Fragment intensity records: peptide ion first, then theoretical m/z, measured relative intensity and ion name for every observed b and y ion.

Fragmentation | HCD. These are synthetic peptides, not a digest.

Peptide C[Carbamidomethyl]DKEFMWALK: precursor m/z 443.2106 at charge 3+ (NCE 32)
147.113	100	y1
260.197	77	y2
276.065	13	b2
331.234	74	y3
340.639	4	b5++
398.215	4	y6++
404.160	9	b3
517.313	89	y4
533.202	39	b4
648.354	21	y5
680.271	42	b5
795.422	4	y6
811.311	15	b6

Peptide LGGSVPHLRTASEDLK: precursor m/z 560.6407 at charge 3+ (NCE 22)
147.113	3	y1
171.113	16	b2
228.134	3	b3
260.197	39	y2
315.166	3	b4
414.235	11	b5
504.266	15	y4
633.844	93	y11++
683.378	12	y12++
710.863	61	b14++
726.894	10	y13++
755.405	62	y14++
783.915	100	y15++

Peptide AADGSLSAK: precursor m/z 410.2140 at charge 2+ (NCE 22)
143.081	32	b2
147.113	3	y1
258.108	4	b3
374.695	3	y8++
505.298	2	y5
562.320	19	y6
677.346	100	y7
748.384	14	y8

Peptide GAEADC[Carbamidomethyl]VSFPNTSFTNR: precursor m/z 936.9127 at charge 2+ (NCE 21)
175.119	5	y1
258.108	4	b3
329.146	5	b4
390.210	7	y3
444.173	5	b5
537.278	6	y4
604.203	6	b6
624.310	6	y5
703.272	21	b7
790.304	8	b8
839.401	5	y7
936.453	100	y8
1083.522	28	y9
1148.468	3	b11
1170.554	57	y10
1269.622	10	y11
1429.653	7	y12

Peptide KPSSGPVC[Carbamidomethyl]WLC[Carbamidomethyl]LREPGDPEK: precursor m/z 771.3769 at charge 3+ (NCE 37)
147.113	39	y1
157.097	8	b3++
226.155	29	b2
276.155	13	y2
313.187	7	b3
373.208	100	y3
386.180	5	y7++
400.219	4	b4
457.241	6	b5
545.257	3	y5
642.309	15	y6
653.362	4	b7
657.330	5	y11++
750.369	8	y12++
813.392	9	b8
830.385	8	y13++
927.453	3	y8
928.445	6	y15++
956.956	3	y16++
970.461	38	b17++
999.472	3	b9
1000.472	5	y17++
1040.537	3	y9
1043.988	4	y18++
1092.514	6	y19++
1200.568	9	y10
1313.652	7	y11
1385.670	3	b12
1499.731	3	y12
1659.762	5	y13

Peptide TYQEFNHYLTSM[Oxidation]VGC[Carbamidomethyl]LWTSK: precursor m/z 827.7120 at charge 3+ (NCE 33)
147.113	40	y1
234.145	35	y2
265.118	38	b2
335.193	48	y3
521.272	50	y4
522.219	16	b4
549.260	9	y9++
634.356	20	y5
794.387	23	y6
851.408	100	y7
920.390	8	b7
950.476	50	y8
1083.453	9	b8
1184.544	7	y10
1285.592	8	y11

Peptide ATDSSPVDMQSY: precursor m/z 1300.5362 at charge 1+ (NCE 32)
173.092	28	b2
182.081	24	y1
269.113	11	y2
288.119	38	b3
397.172	23	y3
462.183	77	b5
528.212	12	y4
559.236	18	b6
773.331	33	b8
839.360	100	y7
904.372	15	b9
926.392	6	y8